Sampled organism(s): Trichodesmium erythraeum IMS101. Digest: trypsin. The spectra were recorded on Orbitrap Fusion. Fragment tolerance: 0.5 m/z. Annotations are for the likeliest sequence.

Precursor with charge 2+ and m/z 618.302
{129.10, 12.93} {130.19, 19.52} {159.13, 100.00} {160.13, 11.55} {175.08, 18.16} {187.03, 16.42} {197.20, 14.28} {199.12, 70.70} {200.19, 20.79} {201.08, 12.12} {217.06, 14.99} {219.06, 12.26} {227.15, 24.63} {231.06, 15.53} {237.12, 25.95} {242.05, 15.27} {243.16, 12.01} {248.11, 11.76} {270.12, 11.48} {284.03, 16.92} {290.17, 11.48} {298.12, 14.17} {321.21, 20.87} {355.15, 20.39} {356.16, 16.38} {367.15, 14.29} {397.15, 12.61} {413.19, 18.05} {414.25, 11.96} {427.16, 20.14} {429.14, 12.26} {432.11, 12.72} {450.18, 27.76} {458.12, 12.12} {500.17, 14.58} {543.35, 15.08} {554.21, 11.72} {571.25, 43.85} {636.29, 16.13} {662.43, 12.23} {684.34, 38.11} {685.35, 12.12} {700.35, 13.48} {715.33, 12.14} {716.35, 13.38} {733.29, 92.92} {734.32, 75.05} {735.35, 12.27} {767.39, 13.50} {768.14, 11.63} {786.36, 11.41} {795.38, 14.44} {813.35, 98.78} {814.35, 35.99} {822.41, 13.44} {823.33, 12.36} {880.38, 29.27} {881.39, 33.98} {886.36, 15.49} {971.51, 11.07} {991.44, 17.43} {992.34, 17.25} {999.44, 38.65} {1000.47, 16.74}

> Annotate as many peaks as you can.
159.13: W immonium, 813.35: b7, 571.25: b5, 999.44: b8, 684.34: b6, 814.35: b7 isotope, 237.12: y2, 1000.47: b8 isotope, 795.38: b7-18, 219.06: y2-18, 458.12: b4, 685.35: b6 isotope, 554.21: b5-17, 971.51: a8

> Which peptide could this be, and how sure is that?
KEEAILEWMS
Conf.: 99%

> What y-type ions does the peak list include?
y2.